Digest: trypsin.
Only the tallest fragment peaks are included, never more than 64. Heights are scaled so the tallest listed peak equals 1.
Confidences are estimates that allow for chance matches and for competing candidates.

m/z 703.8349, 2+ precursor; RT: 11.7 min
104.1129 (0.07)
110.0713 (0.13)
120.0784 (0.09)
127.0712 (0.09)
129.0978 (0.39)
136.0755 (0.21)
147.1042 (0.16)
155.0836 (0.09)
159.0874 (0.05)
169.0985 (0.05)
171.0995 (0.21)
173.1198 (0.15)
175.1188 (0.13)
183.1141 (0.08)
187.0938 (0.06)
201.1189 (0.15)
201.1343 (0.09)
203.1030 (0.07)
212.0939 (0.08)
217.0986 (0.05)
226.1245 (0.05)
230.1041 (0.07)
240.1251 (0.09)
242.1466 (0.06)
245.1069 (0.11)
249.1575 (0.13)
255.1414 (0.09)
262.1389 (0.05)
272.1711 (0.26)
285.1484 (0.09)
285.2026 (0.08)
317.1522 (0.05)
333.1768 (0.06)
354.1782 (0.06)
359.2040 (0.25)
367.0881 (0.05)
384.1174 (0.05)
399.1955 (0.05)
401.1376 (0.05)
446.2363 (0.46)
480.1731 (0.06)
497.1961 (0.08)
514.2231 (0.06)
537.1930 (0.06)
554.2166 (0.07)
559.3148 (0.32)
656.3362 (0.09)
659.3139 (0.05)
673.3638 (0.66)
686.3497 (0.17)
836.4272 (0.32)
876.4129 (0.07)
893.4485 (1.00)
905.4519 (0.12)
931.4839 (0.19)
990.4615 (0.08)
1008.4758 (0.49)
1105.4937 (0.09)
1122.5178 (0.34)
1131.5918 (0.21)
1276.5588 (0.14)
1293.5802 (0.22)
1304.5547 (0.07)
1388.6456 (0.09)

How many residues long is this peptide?
The peptide is 13 residues long.

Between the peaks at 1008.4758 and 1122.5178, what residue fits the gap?
With a residue mass of 114.0429, asparagine (N) matches the gap of 114.0420.

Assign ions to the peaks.
175.1188 = y1, 272.1711 = y2, 359.2040 = y3, 446.2363 = y4, 559.3148 = y5, 673.3638 = y6, 836.4272 = y7, 893.4485 = y8, 1008.4758 = y9, 1122.5178 = y10, 1293.5802 = y12, 399.1955 = b4, 514.2231 = b5, 656.3362 = y6-NH3, 876.4129 = y8-NH3, 990.4615 = y9-H2O, 1105.4937 = y10-NH3, 1276.5588 = y12-NH3, 497.1961 = b5-NH3, 554.2166 = b6-NH3, 136.0755 = imm. Y

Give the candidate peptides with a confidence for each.
* LGNNDGYNLSSPR: 0.99

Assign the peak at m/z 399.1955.
m/z 399.1955, ion b4, the first 4 residues (LGNN), charge 1+.

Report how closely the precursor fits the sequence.
Expected m/z 703.8366; deviation -2.4 ppm.

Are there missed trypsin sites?
Missed cleavages: none.

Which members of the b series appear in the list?
b4 and b5.